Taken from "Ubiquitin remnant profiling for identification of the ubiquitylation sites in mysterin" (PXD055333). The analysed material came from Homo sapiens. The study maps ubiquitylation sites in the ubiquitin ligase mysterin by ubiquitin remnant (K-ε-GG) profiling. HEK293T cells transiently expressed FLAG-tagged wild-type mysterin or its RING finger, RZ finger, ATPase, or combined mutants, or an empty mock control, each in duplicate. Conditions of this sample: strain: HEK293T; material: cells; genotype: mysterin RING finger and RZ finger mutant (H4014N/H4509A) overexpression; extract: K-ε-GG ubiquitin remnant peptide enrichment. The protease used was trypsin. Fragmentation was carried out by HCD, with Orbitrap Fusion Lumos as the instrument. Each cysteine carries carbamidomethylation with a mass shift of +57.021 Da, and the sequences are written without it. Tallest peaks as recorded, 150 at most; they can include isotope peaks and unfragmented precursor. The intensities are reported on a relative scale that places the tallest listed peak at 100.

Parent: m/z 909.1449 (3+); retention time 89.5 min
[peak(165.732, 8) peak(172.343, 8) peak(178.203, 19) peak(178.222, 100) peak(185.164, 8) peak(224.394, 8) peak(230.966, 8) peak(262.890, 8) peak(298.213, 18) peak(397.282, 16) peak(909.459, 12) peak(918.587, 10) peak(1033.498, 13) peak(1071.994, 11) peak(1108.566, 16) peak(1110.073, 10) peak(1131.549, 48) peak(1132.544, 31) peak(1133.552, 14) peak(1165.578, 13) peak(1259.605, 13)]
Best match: LALVISELEGK[GG]AQQPAAELMQDTR - 0.60; alternatively something unlisted - 0.40
Interpreted peaks:
298.213,b3+
397.282,b4+
1131.549,y10+
1132.544,y10+ iso1
1133.552,y10+ iso2
1259.605,y11+